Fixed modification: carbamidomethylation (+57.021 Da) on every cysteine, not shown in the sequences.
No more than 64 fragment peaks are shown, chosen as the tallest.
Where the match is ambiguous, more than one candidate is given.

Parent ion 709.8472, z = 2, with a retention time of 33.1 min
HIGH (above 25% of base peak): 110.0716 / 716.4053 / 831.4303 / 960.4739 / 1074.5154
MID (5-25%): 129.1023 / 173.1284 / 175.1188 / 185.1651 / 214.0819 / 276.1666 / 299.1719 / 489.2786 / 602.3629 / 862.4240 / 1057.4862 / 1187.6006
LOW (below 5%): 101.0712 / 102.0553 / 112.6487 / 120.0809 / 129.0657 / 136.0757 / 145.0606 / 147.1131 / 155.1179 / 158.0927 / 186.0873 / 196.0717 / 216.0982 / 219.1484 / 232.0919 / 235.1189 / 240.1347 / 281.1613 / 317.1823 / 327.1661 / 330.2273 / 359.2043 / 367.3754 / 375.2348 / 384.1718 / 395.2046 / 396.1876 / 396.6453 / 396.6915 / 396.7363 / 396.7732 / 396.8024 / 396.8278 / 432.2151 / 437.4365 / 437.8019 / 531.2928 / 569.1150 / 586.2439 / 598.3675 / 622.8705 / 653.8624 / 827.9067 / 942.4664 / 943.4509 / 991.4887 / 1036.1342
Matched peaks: 175.1188 [y(1) +R]; 276.1666 [y(2) +T]; 375.2348 [y(3) +V]; 489.2786 [y(4) +N]; 602.3629 [y(5) +I]; 716.4053 [y(6) +N]; 831.4303 [y(7) +D]; 960.4739 [y(8) +E]; 1074.5154 [y(9) +N]; 1187.6006 [y(10) +I]; 145.0606 [b(2) +GS]; 232.0919 [b(3) +S]; 158.0927 [y(1)-NH3]; 942.4664 [y(8)-H2O]; 943.4509 [y(8)-NH3]; 1057.4862 [y(9)-NH3]; 214.0819 [b(3)-H2O]; 327.1661 [b(4)-H2O]; 102.0553 [Imm-E]
Call: GSSINEDNINVTR, 0.99
Modifications: none | Theoretical neutral mass: 1417.6797 Da | Error: +0.1 ppm | Share of listed intensity explained: 66% | Backbone bonds with an ion: 11 of 12 | Protein match: Immunoglobulin-binding protein 1 (A0A5K4F7N6) | Position in protein: 205-217 | Taxon: Schistosoma mansoni | Residues the ladder does not order: G1-S2

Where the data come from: Sample from Schistosoma mansoni. enzyme=trypsin.